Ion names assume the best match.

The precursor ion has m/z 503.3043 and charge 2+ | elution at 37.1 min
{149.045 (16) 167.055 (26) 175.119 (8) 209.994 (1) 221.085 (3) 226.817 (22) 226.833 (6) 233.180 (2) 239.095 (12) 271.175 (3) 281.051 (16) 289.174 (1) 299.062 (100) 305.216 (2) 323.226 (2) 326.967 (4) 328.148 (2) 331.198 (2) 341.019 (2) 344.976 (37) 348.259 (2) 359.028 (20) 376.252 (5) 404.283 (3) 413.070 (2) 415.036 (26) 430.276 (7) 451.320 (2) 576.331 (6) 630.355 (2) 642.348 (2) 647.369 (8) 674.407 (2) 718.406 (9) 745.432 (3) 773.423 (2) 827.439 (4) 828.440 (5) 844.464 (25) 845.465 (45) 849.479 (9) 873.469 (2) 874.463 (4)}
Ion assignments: y1 175.119, y4 430.276, y6 630.355, b1 376.252, b3 576.331, b4 647.369, b5 718.406, y2-17 271.175, a1 348.259, tag ion 305.216
Likeliest peptide: [TMTpro]-AAEAAIR
Reliability: 65%
Measured neutral mass: 1004.594 Da

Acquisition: Proteolytic enzyme: trypsin. Measurements were performed with Orbitrap Fusion Lumos as the instrument.